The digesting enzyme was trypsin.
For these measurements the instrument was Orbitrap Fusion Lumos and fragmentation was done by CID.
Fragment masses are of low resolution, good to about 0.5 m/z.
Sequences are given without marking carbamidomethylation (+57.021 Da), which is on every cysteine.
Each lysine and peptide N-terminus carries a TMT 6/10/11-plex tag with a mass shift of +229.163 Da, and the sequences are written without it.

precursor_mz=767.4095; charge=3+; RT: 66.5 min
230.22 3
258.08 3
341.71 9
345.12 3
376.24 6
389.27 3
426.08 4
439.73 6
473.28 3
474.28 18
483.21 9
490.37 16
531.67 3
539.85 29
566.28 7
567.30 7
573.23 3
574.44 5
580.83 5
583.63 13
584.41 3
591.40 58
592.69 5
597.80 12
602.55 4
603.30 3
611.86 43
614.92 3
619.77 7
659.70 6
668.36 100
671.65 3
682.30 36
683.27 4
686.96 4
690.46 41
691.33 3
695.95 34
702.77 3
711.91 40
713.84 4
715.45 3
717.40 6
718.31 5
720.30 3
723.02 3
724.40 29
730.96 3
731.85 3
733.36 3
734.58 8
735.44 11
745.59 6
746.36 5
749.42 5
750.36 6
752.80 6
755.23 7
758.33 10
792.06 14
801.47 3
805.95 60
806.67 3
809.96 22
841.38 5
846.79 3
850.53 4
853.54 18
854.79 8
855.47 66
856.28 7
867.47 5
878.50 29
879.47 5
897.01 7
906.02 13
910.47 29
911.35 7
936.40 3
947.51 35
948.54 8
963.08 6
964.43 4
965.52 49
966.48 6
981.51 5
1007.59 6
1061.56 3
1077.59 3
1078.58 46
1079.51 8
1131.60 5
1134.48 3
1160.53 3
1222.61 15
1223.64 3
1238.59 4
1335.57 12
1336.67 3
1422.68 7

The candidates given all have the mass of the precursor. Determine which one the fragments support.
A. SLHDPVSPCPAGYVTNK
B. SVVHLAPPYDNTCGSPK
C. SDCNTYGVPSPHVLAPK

Candidate A. b and y ion matches: 34 for A, 9 for B and 8 for C.

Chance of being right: 0.99
Assignments: 341.71 = b4++, 376.24 = y1, 473.28 = y2-NH3, 474.28 = b7-H2O++, 483.21 = b7++, 490.37 = y2, 539.85 = y8++, 591.40 = y3, 611.86 = b9++, 619.77 = y9++, 668.36 = y10++, 682.30 = b4, 683.27 = b4 isotope, 690.46 = y4, 691.33 = y4 isotope, 695.95 = b11++, 711.91 = y11++, 724.40 = b12++, 805.95 = b13++, 809.96 = y13++, 853.54 = y5, 855.47 = b14++, 867.47 = y14++, 878.50 = b6, 879.47 = b6 isotope, 906.02 = b15++, 910.47 = y6, 911.35 = y6 isotope, 947.51 = b7-H2O, 948.54 = b7-H2O isotope, 963.08 = b16++, 965.52 = b7, 966.48 = b7 isotope, 981.51 = y7, 1078.58 = y8, 1079.51 = y8 isotope, 1222.61 = b9, 1223.64 = b9 isotope, 1238.59 = y9, 1335.57 = y10, 1336.67 = y10 isotope, 1422.68 = y11